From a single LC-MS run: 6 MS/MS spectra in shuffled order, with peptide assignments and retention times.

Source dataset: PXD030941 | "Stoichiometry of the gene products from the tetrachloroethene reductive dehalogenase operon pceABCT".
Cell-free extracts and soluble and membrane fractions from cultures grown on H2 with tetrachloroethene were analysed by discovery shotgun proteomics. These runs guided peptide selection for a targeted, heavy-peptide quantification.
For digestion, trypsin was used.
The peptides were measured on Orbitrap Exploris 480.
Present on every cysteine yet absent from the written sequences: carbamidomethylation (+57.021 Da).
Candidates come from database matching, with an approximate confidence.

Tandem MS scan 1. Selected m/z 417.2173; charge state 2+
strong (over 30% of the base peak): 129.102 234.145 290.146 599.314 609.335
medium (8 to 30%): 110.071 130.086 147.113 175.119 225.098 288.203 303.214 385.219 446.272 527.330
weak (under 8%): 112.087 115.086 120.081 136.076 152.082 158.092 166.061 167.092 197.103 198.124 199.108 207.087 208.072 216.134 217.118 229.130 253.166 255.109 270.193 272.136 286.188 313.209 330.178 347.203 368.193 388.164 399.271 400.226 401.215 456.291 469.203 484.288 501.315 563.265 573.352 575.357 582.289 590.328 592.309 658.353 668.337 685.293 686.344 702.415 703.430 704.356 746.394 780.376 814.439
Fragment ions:
y1 +R 175.119
y3 +TA 347.203
y4 +V 446.272
y5 +Y 609.335
y6 +H 746.394
b2 +SH 225.098
b3 +Y 388.164
y1-NH3 158.092
y2-NH3 229.130
y3-NH3 330.178
y5-NH3 592.309
b2-H2O 207.087
a2 197.103
imm H 110.071
imm R-NH3 112.087
imm Y 136.076
Best match: SHYVTAR [99%]
Retention time: 29.1 min

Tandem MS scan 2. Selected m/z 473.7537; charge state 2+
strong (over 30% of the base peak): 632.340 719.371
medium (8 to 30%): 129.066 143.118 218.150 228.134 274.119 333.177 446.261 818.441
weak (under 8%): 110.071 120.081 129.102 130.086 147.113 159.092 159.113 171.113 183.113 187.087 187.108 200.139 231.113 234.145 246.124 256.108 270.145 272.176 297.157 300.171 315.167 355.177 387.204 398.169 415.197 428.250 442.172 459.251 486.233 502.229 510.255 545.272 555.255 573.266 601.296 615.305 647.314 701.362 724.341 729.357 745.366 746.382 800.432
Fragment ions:
y1 +K 147.113
y2 +A 218.150
y3 +D 333.177
y4 +L 446.261
y5 +W 632.340
y6 +S 719.371
y7 +V 818.441
b2 +GA 129.066
b3 +V 228.134
b4 +S 315.167
b7 +WLD 729.357
y1-H2O 129.102
y1-NH3 130.086
y4-H2O 428.250
y6-H2O 701.362
y7-H2O 800.432
b4-H2O 297.157
a3 200.139
int(AV-CO) 143.118
int(VS-CO) 159.113
int(AV) 171.113
int(VS) 187.108
int(SW-CO) 246.124
int(SW-H2O) 256.108
int(WL-CO) 272.176
int(SW) 274.119
int(WL) 300.171
int(SWL) 387.204
int(WLD) 415.197
int(WLDA) 486.233
int(SWLD) 502.229
imm W 159.092
Best match: GAVSWLDAK [99%]
Retention time: 56.1 min

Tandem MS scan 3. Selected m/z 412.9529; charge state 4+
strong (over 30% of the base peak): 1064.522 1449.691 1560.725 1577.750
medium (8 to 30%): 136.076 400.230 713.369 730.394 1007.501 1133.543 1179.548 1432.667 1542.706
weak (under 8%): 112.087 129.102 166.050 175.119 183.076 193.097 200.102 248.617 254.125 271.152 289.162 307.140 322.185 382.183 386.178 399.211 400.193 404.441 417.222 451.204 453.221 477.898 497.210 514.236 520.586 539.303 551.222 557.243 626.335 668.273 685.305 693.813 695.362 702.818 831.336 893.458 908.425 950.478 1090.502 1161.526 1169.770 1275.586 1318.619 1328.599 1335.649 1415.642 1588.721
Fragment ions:
y1 +R 175.119
y3 +PQ 400.230
y5++ +SR 322.185
y6 +S 730.394
y7 +Y 893.458
y8 +G 950.478
y9 +G 1007.501
y10 +G 1064.522
y11 +N[Deamidated] 1179.548
y12 +R 1335.649
y13 +N 1449.691
y14 +Q 1577.750
b2 +AQ 200.102
y4-NH3 539.303
y5-NH3 626.335
y6-NH3 713.369
y12-NH3 1318.619
y13-NH3 1432.667
y14-NH3 1560.725
b2-NH3 183.076
b4-NH3 453.221
b13-H2O 1328.599
int(NR) 271.152
int(NRN[Deamidated]) 386.178
int(QNR) 399.211
int(QNRN[Deamidated]) 514.236
imm R-NH3 112.087
imm Y 136.076
Best match: AQNRN[Deamidated]GGGYSSRPQR [90%]; else AQN[Deamidated]RNGGGYSSRPQR [5%]
Retention time: 28.0 min

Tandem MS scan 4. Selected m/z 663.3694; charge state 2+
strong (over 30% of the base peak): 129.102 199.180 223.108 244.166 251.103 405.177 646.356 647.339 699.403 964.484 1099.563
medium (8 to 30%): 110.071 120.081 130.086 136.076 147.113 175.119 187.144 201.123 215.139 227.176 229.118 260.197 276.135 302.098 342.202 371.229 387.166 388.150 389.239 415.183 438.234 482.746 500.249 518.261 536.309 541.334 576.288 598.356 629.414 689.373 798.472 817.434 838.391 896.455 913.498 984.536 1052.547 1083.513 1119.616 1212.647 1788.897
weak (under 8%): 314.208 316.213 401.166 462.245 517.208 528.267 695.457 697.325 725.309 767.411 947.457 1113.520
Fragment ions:
y1 +K 147.113
y2 +P 244.166
y5 +PSI 541.334
y6 +G 598.356
y7 +T 699.403
y8 +V 798.472
y9 +D 913.498
y10 +A 984.536
y11 +D 1099.563
y12 +L 1212.647
b2 +IL 227.176
b3 +D 342.202
b5 +AD 528.267
y1-H2O 129.102
y1-NH3 130.086
a2 199.180
a3 314.208
int(DAD) 302.098
int(DADV) 401.166
int(LDAD) 415.183
Best match: ILDADVTGPSIPK [99%]
Retention time: 56.8 min

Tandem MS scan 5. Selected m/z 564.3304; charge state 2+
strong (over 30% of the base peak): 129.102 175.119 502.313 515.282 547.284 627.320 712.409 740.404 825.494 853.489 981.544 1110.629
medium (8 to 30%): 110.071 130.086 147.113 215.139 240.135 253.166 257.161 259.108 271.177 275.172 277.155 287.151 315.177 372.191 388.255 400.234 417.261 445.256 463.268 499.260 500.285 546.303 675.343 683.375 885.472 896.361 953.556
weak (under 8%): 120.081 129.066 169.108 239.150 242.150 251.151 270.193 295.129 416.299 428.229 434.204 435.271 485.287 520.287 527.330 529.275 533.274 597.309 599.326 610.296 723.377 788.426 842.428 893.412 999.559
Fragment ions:
y1 +K 147.113
y2 +Q 275.172
y3 +L 388.255
b4 499.260
b5 +Q 627.320
b6 +I 740.404
b7 +L 853.489
b8 +Q 981.544
y1-H2O 129.102
y1-NH3 130.086
y2-H2O 257.161
b5-NH3 610.296
b6-NH3 723.377
a5 599.326
a6 712.409
a7 825.494
a8 953.556
Best match: RDVQQILQK [99%]
Retention time: 43.3 min

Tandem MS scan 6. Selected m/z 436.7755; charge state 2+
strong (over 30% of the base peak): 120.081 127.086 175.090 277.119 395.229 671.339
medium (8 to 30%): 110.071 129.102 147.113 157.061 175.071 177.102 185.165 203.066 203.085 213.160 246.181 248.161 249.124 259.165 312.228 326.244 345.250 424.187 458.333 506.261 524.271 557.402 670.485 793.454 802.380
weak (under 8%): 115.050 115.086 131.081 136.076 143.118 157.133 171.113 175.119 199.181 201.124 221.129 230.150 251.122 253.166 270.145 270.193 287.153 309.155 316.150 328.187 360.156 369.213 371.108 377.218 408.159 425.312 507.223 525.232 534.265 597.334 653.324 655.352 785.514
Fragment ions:
y1 +K 147.113
y2 +V 246.181
y3 +V 345.250
y4 +I 458.333
y5 +V 557.402
y6 +L 670.485
y7 +D 785.514
b2 +SD 203.066
b3 +L 316.150
y1-H2O 129.102
a2 175.071
Best match: SDLVIVVK [99%]
Retention time: 56.7 min